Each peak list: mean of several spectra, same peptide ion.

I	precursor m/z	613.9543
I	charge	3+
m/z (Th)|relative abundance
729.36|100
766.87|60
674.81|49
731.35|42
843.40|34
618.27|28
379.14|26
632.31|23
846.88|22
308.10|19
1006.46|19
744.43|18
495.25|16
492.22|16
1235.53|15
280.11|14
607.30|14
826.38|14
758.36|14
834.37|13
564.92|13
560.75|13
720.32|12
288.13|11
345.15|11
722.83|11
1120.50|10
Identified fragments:
- y4, 495.25
- y5 +H, 632.31
- y6 +P, 729.36
- y7 +N, 843.40
- y8 +Y, 1006.46
- y9 +N, 1120.50
- y9++, 560.75
- y10 +D, 1235.53
- y10++, 618.27
- y11++ +L, 674.81
- y12++ +L, 731.35
- y13++ +A, 766.87
- y14++ +C(+57.02), 846.88
- y14+++, 564.92
- b2 +FC(+57.02), 308.10
- b3 +A, 379.14
- b4 +L, 492.22
- b6 +LD, 720.32
- b7 +N, 834.37
- y7-NH3, 826.38
- y12-NH3++, 722.83
- y13-NH3++, 758.36
- a2, 280.11
- internal C(+57.02)AL, 345.15
Assignment: FC(+57.02)ALLDNYNPHQGYK
Confidence in the match: 99%
Matched intensity: 93%; Cleavages seen: 11 of 14; Order not fixed by the main ion series: Q12-K15

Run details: The sample derives from Zea mays. For these spectra the fragmentation method was CID.